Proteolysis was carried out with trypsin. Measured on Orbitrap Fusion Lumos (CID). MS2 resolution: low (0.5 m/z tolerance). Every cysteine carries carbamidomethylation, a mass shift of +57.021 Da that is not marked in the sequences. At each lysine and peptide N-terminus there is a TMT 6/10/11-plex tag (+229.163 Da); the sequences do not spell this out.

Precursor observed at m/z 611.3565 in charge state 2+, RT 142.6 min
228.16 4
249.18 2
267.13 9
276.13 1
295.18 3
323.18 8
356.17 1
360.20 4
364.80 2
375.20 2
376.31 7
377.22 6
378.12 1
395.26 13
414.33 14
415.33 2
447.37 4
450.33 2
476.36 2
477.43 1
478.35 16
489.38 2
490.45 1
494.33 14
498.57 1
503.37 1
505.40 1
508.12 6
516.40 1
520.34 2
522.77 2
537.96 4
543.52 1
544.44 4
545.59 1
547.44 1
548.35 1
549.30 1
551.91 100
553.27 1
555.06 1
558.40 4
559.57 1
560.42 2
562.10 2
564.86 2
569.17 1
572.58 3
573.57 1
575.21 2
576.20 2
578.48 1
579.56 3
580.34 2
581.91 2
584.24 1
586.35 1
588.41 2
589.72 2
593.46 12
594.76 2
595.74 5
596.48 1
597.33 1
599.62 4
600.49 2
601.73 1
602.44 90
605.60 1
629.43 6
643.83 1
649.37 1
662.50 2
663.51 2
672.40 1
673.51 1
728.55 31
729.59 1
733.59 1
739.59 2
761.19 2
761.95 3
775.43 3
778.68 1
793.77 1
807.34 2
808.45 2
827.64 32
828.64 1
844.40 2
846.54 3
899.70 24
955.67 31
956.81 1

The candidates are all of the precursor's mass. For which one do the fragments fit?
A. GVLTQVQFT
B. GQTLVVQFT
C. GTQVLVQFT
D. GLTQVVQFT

Answer: B
How many b and y ions does each candidate match? 7 for A, 11 for B, 7 for C and 8 for D.

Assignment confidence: near certain, 99%
Fragment annotation:
* 267.13 = y2
* 395.26 = y3
* 494.33 = y4
* 593.46 = y5
* 629.43 = b4
* 728.55 = b5
* 827.64 = b6
* 955.67 = b7
* 476.36 = y4-H2O
* 602.44 = prec-H2O 2+
* 729.59 = b5 13C
* 828.64 = b6 13C
* 956.81 = b7 13C